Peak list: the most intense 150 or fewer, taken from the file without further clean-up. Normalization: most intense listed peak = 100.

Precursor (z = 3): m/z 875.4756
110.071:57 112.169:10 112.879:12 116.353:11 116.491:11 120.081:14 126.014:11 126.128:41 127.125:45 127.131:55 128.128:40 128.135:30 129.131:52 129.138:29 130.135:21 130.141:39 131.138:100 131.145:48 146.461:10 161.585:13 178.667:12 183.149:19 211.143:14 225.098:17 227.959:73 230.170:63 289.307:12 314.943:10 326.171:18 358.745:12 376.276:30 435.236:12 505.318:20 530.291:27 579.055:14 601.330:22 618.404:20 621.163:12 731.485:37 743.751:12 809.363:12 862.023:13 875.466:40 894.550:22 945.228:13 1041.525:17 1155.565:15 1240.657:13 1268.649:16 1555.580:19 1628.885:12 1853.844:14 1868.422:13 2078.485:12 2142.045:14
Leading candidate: (+229.16)-WNAPLDDGGLPIDHYIIEK(+229.16)
How sure: confident
Calculated monoisotopic mass: 2623.4052 Da
Error: -0.1 ppm
Cleavages seen: 10 of 18
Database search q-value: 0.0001
Species: Drosophila melanogaster
Observed mass: 2623.405 Da
Annotated peaks: reporter ion (131.138), cleaved tag (230.170), immonium H (110.071), reporter ion (127.131), reporter ion (129.131), reporter ion (131.145), reporter ion (127.125), reporter ion (126.128), reporter ion (128.128), reporter ion (130.141), y4 (731.485), reporter ion (128.135), y1 (376.276), reporter ion (129.138), b2 (530.291), y5 (894.550), b3 (601.330), reporter ion (130.135), y3 (618.404), y2 (505.318), int(PLD) (326.171), b7 (1041.525), b10 (1268.649), b9 (1155.565), a10 (1240.657)

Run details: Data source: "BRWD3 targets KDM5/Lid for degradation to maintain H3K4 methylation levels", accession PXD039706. The material is from Drosophila melanogaster. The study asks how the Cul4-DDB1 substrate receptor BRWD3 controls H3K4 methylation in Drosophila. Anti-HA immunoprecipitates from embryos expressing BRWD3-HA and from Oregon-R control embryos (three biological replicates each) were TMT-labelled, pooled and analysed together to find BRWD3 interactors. 18-24 h embryos lysed in NP40 buffer; anti-HA magnetic bead IP; methanol/chloroform precipitation, trypsin digestion, TMT10plex labelling, pooled; MudPIT (C18/SCX) nanoLC-MS/MS with data-dependent HCD on Orbitrap. The sample: material: embryos; time: 18-24 h after egg laying; extract: anti-HA immunoprecipitation; mixed conditions: BRWD3-HA IP and Oregon-R control IP, 3 replicates each. Enzyme: trypsin. Instrument: Orbitrap Fusion; fragmentation: HCD.